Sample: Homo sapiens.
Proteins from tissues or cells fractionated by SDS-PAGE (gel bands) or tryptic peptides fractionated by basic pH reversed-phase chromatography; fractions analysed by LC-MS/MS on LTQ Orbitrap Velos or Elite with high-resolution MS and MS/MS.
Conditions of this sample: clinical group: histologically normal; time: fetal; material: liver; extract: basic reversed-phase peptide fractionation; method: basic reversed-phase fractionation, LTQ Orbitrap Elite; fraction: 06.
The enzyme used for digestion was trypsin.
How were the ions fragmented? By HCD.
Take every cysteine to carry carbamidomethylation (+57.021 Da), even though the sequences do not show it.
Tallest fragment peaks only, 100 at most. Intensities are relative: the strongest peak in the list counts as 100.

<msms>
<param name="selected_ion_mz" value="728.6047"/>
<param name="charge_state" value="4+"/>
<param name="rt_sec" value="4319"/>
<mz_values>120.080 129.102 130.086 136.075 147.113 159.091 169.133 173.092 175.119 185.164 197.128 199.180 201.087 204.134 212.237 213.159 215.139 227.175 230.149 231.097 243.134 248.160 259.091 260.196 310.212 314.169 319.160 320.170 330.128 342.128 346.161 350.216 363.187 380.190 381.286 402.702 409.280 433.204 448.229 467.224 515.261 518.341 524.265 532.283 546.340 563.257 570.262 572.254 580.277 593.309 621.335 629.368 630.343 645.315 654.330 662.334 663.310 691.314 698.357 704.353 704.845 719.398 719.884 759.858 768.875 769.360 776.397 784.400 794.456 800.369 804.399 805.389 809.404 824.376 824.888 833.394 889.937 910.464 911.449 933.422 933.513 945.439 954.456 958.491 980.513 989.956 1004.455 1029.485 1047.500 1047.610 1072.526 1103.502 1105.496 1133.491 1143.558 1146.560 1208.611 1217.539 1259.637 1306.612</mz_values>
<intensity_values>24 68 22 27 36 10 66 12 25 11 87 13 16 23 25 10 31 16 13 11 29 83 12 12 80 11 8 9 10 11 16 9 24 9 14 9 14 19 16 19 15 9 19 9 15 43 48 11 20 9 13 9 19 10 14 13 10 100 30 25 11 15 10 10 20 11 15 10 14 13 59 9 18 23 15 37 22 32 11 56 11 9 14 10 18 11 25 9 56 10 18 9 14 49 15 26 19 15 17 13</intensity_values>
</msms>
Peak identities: b5 691.314; y1-H2O 129.102; b6 804.399; y5 570.262; b4 563.257; y14 2+ 833.394; y1 147.113; y6 698.357; imm Y 136.075; y12 2+ 704.353; imm F 120.080; y2 204.134; y1-NH3 130.086; y15 2+ 889.937; y13 2+ 768.875; b7 2+ 467.224; y4 433.204; b5 2+ 346.161; b3 448.229; y14-NH3 2+ 824.888; y16 2+ 954.456; internal-LEA 314.169; internal-EAE 330.128; y11-NH3 2+ 645.315; b2 320.170; b6 2+ 402.702; y3 319.160
Candidates, best first:
  RYQDQLEAEIEETYANFIKHNDGK 99%
PTMs: none
Intensity explained: 34%
Bonds covered: 17 of 23
Species: Homo sapiens
Neutral mass: 2910.390 Da